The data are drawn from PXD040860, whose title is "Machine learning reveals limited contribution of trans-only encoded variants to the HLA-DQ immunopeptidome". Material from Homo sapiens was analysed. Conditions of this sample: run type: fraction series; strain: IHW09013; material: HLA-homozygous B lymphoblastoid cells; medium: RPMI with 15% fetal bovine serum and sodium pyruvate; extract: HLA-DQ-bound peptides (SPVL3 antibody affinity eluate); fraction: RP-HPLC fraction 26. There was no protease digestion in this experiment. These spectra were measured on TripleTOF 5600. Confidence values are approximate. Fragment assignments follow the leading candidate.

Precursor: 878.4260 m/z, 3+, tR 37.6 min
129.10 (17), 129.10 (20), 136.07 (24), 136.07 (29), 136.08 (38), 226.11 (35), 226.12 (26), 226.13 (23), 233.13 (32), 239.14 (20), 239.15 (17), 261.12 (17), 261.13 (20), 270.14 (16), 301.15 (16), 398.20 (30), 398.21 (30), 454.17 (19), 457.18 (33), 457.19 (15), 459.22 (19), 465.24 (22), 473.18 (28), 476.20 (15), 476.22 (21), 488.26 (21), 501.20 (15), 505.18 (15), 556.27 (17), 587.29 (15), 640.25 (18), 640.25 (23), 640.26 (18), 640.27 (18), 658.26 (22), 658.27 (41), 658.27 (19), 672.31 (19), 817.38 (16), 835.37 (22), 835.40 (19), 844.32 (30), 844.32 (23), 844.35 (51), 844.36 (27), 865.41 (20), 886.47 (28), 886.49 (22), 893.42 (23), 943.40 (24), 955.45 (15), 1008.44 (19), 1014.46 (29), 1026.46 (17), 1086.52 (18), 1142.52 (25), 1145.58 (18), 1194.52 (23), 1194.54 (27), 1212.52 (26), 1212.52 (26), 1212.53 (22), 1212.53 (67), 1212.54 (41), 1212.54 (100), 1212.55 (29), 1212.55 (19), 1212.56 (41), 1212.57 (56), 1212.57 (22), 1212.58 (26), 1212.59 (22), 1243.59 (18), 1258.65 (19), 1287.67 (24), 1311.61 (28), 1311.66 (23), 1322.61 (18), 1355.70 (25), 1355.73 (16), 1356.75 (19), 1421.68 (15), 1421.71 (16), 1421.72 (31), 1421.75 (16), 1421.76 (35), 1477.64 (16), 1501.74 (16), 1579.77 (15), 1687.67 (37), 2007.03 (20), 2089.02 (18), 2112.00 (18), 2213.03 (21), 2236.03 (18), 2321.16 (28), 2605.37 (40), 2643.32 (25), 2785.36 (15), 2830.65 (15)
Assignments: 457.18 -> y3 +HDW, 658.26 -> y6 +SGG, 844.35 -> y7 +W, 943.40 -> y8 +V, 1014.46 -> y9 +A, 1212.54 -> y11 +PT, 1311.61 -> y12 +V, 261.12 -> b2 +YP, 459.22 -> b4 +PT, 835.40 -> b7 +YNV, 1322.61 -> b11, 1421.72 -> b12 +V, 640.25 -> y6-H2O, 1194.52 -> y11-H2O, 817.38 -> b7-H2O, 1501.74 -> b13-NH3, 886.47 -> b16-H2O²⁺, 233.13 -> a2, 270.14 -> internal PTA, 476.22 -> internal PTYN, 488.26 -> internal KDML, 136.08 -> imm. Y
Assignment: YPPTYNVKDMLVPTAVWSGGHDW (highly likely)
Molecular formula: C123H173N29O34S | Monoisotopic mass: 2632.2420 Da | Cleavages seen: 10 of 22 | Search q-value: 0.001 | Protein: Lysosomal acid lipase/cholesteryl ester hydrolase (LIPA, P38571) | Order not shown by the fragments: Y1-P2, P3-T4, Y5-V7, K8-L11, P13-T14, S18-G20, H21-W23